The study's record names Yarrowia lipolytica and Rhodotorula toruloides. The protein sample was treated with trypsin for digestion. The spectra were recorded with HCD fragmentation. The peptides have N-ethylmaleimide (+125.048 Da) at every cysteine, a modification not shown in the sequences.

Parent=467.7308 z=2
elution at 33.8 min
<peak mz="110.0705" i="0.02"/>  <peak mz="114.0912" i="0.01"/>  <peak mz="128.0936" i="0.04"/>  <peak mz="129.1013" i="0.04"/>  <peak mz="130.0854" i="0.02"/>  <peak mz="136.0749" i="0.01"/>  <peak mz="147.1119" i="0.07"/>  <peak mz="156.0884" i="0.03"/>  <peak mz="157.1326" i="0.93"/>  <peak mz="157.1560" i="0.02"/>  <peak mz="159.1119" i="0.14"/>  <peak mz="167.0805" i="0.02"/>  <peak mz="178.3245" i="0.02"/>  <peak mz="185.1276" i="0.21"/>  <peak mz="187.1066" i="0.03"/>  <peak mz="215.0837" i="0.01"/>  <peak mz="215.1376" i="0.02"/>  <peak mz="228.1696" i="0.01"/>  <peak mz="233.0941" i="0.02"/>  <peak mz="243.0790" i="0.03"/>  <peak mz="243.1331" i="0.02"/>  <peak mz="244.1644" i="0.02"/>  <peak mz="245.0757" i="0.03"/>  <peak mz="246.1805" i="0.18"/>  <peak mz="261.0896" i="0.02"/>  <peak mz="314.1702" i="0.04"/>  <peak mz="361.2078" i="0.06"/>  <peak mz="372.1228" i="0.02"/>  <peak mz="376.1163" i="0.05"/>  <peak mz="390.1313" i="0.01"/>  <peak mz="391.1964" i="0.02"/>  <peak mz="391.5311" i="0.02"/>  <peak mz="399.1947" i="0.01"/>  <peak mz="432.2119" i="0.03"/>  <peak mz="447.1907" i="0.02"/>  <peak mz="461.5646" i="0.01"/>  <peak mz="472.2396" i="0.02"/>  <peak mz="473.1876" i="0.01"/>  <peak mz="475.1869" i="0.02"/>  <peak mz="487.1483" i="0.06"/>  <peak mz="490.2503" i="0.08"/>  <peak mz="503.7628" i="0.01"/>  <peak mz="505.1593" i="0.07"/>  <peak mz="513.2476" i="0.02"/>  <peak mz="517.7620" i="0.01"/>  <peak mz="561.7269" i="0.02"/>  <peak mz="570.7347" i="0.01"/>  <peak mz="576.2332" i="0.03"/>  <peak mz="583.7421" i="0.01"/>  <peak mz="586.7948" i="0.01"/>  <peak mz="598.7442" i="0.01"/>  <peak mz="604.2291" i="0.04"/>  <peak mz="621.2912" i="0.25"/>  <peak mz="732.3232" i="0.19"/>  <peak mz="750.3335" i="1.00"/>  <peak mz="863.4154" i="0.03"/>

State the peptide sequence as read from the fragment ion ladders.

The precursor at m/z 467.7308 with charge 2+ has a neutral mass of 933.447 Da.

The y-ion series, read from the C-terminus, with a start of 19.018 (water plus a proton):
y1 147.1119: +128.0941 = K
y2 246.1805: +99.0686 = V
y3 361.2078: +115.0273 = D
y4 490.2503: +129.0425 = E
y5 621.2912: +131.0409 = M
y6 750.3335: +129.0423 = E
y7 863.4154: +113.0819 = L/I
End of the y ladder to MH+: 71.04 = A

b series, read from the N-terminus, beginning at a proton (1.007):
b2 185.1276: +184.1203 = perhaps A + L/I (order unknown)
b3 314.1702: +129.0426 = E

The peptide that matches is AIEMEDVK, with a calculated mass of 933.448 Da. The steps do not tell L from I, so the letters chosen there are not shown by the ladders.

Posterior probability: 99%
Assignments: 129.1013 [y1-H2O+] | 130.0854 [y1-NH3+] | 147.1119 [y1+] | 157.1326 [a2+] | 185.1276 [b2+] | 215.1376 [internal-IE-CO] | 228.1696 [y2-H2O+] | 233.0941 [internal-EM-CO] | 243.0790 [internal-EM-H2O] | 243.1331 [internal-IE] | 245.0757 [internal-ED] | 246.1805 [y2+] | 261.0896 [internal-EM] | 314.1702 [b3+] | 361.2078 [y3+] | 372.1228 [internal-EME-H2O] | 376.1163 [internal-MED] | 390.1313 [internal-EME] | 432.2119 [y7++] | 472.2396 [y4-H2O+] | 475.1869 [internal-MEDV] | 490.2503 [y4+] | 505.1593 [internal-EMED] | 621.2912 [y5+] | 732.3232 [y6-H2O+] | 750.3335 [y6+] | 863.4154 [y7+]